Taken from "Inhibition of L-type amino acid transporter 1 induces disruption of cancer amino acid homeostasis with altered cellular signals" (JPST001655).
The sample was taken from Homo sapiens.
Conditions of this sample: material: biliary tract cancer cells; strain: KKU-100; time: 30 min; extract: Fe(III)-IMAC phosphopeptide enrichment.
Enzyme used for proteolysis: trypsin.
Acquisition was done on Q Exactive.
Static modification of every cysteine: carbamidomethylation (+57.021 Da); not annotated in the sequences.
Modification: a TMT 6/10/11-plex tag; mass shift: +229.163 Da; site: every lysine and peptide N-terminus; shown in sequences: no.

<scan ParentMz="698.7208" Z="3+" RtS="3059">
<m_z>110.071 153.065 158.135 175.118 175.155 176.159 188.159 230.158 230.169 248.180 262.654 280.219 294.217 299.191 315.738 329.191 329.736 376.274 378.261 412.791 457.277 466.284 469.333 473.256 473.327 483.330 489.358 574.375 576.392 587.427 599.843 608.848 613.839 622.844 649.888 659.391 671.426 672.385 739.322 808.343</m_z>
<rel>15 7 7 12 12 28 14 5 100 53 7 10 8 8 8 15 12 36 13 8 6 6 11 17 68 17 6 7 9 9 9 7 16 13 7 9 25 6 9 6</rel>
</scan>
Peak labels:
y_1: 175.118
y_3: 329.191
b_1: 587.427
b_1^2: 294.217
b_2^2: 329.736
b_3^2: 378.261
b_5^2: 483.330
tag ion: 230.169
Matches:
  KAPPLVENEEAEPGR [90%]
PTMs: only the fixed ones; Calculated mass: 2093.1523 Da; Precursor error: -5.6 ppm; Intensity explained: 29%; Cleavages seen: 6 of 14; Source protein: PDZ domain-containing protein GIPC1 (GIPC1, O14908); Location: 10-24; Protein's organism: Homo sapiens; Precursor neutral mass: 2093.141 Da; Residues the ladder does not order: P4-L5, V6-E12, P13-G14